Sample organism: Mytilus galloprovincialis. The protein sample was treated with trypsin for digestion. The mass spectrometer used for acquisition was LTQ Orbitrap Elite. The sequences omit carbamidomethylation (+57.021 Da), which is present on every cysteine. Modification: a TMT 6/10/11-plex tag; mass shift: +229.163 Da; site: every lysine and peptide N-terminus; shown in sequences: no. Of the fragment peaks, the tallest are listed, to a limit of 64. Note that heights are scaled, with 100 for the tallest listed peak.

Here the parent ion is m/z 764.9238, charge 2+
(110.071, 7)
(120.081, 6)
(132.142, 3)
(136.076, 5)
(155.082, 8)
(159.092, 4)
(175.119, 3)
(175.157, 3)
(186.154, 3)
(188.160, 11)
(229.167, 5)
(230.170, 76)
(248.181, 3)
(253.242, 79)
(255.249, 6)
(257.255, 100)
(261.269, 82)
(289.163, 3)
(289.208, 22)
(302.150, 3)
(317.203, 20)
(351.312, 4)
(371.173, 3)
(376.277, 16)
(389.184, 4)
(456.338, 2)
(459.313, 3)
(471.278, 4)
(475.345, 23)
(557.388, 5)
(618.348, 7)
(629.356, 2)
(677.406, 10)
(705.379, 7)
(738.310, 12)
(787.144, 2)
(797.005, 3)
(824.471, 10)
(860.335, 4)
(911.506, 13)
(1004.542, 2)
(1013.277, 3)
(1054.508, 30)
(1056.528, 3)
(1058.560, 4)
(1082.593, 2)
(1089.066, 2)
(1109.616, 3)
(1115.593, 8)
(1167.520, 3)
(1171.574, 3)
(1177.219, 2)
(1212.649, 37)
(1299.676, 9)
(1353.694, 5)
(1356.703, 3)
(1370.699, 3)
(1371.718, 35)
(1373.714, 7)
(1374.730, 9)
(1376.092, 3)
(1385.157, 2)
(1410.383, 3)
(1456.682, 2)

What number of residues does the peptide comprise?
Peptide length = 10 residues.

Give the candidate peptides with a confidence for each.
  SPGFSFSDVK: very high

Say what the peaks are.
120.081 (immonium F); 230.170 (cleaved tag); 289.208 (a1); 302.150 (PGF internal); 317.203 (b1); 376.277 (y1); 389.184 (PGFS internal); 471.278 (b3); 475.345 (y2); 618.348 (b4); 677.406 (y4); 705.379 (b5); 824.471 (y5); 911.506 (y6); 1054.508 (b8); 1115.593 (y8); 1212.649 (y9)

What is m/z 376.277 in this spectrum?
m/z 376.277 is identified as y1, representing the last residue (K), charge 1+.

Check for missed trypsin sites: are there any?
None.